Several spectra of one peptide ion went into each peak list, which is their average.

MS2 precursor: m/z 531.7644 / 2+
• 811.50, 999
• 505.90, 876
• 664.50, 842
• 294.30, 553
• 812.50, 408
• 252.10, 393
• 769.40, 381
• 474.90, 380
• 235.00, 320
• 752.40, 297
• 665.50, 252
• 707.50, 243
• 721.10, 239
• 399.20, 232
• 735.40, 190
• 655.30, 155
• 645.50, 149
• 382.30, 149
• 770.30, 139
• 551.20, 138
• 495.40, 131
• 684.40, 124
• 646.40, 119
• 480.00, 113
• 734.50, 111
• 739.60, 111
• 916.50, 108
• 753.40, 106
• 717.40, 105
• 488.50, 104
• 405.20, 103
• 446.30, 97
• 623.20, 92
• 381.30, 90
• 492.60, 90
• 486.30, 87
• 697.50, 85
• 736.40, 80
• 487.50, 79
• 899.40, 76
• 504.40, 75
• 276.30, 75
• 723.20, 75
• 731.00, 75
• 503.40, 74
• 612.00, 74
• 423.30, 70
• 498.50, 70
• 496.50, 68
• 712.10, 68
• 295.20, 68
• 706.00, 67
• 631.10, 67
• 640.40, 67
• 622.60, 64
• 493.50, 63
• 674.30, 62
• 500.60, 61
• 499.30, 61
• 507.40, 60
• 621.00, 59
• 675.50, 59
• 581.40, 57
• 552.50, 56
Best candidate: HNFSTSLEK (0.99)
Mods: none
Formula: C46H71N13O16
Theoretical neutral mass: 1061.5142 Da
Intensity explained: 44%
Bonds covered: 7 of 8
From protein: Telomerase reverse transcriptase (trt1, O13339)
Protein positions: 768-776
Peak identities: b2 at 252.10, y2 at 276.30, b5^2 at 294.30, b3-H2O at 381.30, b3-NH3 at 382.30, b3 at 399.20, b4 at 486.30, y6 at 664.50, y6 M+1 at 665.50, b6 at 674.30, b7-H2O at 769.40, b7-H2O M+1 at 770.30, y7 at 811.50, y7 M+1 at 812.50, b8-NH3 at 899.40, b8 at 916.50

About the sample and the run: This one is from Schizosaccharomyces pombe. For these spectra the fragmentation method was CID. Fragments were measured at unit resolution, so match them within 0.5 m/z.